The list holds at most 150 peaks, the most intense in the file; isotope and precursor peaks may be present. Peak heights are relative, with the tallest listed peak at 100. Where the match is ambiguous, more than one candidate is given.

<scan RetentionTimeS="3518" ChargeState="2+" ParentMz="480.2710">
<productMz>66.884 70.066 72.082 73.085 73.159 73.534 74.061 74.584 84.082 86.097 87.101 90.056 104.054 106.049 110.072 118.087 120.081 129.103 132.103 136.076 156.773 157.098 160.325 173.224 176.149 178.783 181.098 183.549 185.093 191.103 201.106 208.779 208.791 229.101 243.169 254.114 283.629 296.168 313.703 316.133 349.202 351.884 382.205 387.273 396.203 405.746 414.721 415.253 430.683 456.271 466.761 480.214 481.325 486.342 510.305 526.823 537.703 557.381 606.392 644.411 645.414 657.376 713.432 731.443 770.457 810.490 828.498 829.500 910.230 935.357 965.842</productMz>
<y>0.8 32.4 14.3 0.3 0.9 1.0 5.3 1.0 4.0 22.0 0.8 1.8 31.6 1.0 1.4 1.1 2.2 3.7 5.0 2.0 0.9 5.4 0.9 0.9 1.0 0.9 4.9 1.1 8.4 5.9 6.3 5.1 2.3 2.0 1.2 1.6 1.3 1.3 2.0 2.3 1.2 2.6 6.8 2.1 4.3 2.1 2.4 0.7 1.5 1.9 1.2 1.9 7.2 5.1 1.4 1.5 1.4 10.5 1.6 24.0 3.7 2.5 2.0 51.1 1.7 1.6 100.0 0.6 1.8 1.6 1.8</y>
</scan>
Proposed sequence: MPSSAVRVL
Confidence: 99%
Monoisotopic mass: 958.5270 Da
Backbone bonds with an ion: 7 of 8
Protein: Sperm-associated antigen 16 protein (SPAG16, Q8N0X2)
Precursor neutral mass: 958.527 Da
Residues the ladder does not order: R7-V8
Peak identities: y1 +L = 132.10, y3 +RV = 387.27, y4 +V = 486.34, y5 +A = 557.38, y6 +S = 644.41, y7 +S = 731.44, y8 +P = 828.50, b2 +MP = 229.10, b3 +S = 316.13, b8(2+) = 414.72, y6-H2O(2+) = 313.70, y7-H2O = 713.43, y8-H2O = 810.49, y8-H2O(2+) = 405.75, a2 = 201.11, int PS-CO = 157.10, int PS = 185.09, Imm-P = 70.07, Imm-V = 72.08, Imm-L/I = 86.10, Imm-M = 104.05, Imm-V M+1 = 73.09, Imm-L/I M+1 = 87.10, y6 M+1 = 645.41, y8 M+1 = 829.50

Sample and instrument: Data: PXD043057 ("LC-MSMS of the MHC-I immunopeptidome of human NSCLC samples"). Sample source (organism): Homo sapiens. Experimental condition: material: lung tumor tissue; clinical group: non-small cell lung carcinoma; extract: MHC class I immunoprecipitation (W6/32), eluted peptides. Data were acquired on peptides that had not been treated with a protease. The data come from orbitrap.